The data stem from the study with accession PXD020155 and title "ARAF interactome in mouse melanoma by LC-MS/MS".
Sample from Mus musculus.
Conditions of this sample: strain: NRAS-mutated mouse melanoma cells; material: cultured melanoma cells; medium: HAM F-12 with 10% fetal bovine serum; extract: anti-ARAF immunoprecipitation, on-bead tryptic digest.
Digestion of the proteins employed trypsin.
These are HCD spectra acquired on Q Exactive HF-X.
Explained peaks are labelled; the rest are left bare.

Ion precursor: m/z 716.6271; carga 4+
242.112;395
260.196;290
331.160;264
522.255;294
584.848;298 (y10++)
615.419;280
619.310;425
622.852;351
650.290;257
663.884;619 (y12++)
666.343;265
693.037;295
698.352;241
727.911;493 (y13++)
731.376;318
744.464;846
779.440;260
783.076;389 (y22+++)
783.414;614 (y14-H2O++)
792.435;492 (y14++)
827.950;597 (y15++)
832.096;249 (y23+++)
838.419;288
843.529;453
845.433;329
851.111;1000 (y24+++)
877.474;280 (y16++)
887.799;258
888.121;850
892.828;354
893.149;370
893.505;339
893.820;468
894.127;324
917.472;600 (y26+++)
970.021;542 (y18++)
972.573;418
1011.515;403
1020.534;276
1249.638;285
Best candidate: LAQGFGVDHGQVAEQSAGVLQLRQQAR
Match probability: 90%
PTMs: none | Elemental formula: C122H199N41O39 | Theoretical neutral mass: 2862.4849 Da | Cleavages seen: 11 of 26 | From protein: Malonyl-CoA decarboxylase, mitochondrial (Mlycd, Q99J39) | Protein positions: 90-116 | Taxon: Mus musculus